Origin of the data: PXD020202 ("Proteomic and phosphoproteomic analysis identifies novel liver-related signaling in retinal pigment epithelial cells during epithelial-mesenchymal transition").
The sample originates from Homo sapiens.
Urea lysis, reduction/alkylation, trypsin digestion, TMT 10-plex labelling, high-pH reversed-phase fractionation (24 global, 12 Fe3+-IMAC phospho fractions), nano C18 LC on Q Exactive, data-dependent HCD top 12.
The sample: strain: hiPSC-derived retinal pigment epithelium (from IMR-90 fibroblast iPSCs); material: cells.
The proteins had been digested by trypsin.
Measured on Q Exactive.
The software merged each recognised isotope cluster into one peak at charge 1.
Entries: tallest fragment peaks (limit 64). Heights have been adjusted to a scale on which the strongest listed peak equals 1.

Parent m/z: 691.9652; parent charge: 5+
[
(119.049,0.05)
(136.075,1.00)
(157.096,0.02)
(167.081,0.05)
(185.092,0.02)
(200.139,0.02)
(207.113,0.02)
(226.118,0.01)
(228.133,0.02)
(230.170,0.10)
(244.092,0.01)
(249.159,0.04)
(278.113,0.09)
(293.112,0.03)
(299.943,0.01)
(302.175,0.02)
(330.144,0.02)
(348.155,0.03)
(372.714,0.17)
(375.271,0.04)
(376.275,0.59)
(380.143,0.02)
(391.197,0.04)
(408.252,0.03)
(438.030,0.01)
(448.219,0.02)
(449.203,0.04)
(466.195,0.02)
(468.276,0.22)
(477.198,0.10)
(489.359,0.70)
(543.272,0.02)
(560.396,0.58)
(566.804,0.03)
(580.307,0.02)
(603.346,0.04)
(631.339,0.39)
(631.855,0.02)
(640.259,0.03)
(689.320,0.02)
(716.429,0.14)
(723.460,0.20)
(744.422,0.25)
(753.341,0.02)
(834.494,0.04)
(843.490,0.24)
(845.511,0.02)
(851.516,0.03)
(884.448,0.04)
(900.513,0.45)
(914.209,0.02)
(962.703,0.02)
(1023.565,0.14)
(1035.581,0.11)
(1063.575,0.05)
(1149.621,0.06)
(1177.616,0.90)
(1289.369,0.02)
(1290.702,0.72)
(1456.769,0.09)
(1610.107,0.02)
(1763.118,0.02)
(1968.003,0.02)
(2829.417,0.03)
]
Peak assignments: 136.08 [Y immonium], 1177.62 [b8], 1290.70 [b9], 489.36 [y2], 376.28 [y1], 560.40 [y3], 900.51 [b6], 631.34 [b3], 744.42 [b4], 843.49 [b5], 468.28 [b2], 723.46 [y4], 372.71 [b4^2], 716.43 [a4], 1023.57 [y7], 1035.58 [a7], 230.17 [intact tag], 477.20 [internal PSYE], 1456.77 [b11-H2O], 278.11 [internal YN], 1149.62 [a8], 1063.58 [b7], 167.08 [internal PS-H2O], 391.20 [internal YNL], 603.35 [a3], 834.49 [y5-NH3], 851.52 [y5], 293.11 [internal YE], 640.26 [internal PSYEY], 348.16 [internal PSY], 185.09 [internal PS], 200.14 [internal NL-CO], 380.14 [internal SYE], 228.13 [internal NL], 580.31 [b8-H2O^2], 753.34 [internal PSYEYL], 157.10 [internal VG], 448.22 [internal GYNL], 330.14 [internal PSY-H2O], 244.09 [internal DQ]
Proposed peptides:
* (tmt)-THYIVGYNLPSYEYLYNLGDQYALK(tmt)	99%
Molecular formula: C158[13C]8H241N33[15N]2O45; Protein match: Dolichyl-diphosphooligosaccharide--protein glycosyltransferase subunit 1 (RPN1, P04843); Protein's organism: Homo sapiens; Order not shown by the fragments: T1-H2, P10-L18, G19-D20